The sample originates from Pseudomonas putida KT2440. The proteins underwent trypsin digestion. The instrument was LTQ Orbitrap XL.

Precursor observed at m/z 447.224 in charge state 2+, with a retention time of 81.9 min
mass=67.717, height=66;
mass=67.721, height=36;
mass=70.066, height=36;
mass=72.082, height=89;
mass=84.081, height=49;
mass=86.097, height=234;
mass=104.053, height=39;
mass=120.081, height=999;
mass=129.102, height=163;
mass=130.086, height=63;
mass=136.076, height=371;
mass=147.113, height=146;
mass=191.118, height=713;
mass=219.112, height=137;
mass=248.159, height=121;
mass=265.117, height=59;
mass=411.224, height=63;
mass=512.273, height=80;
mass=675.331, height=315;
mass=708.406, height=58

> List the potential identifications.
AFYTYTK - 99%

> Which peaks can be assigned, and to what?
147.113  y1
248.159  y2
411.224  y3
512.273  y4
675.331  y5
219.112  b2
129.102  y1-H2O
130.086  y1-NH3
191.118  a2
265.117  int(YT)
84.081  immonium K-NH3
120.081  immonium F
136.076  immonium Y

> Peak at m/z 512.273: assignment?
At m/z 512.273: y4, corresponding to the last 4 residues (TYTK), charge 1+.